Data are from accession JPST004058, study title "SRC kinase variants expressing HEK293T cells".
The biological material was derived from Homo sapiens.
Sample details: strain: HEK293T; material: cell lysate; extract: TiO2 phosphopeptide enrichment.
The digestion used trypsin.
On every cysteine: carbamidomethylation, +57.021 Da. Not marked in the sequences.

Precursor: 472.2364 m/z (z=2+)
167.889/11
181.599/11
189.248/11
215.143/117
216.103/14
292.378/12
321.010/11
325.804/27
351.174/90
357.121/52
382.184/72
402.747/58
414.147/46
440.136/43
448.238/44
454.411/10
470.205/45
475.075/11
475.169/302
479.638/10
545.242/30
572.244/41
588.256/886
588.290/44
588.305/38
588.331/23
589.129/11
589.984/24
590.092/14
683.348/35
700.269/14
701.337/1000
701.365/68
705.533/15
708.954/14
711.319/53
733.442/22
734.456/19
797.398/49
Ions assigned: y3 = 475.169; y4 = 588.256; y5 = 701.337; y5 2+ = 351.174; y6-NH3 = 797.398; a2 = 215.143; internal LY(+79.97) = 357.121; internal LLY(+79.97) = 470.205
Possible peptides:
1. ELLLY(+79.97)GR (prob. 0.80)
2. other (prob. 0.20)
Precursor neutral mass: 942.458 Da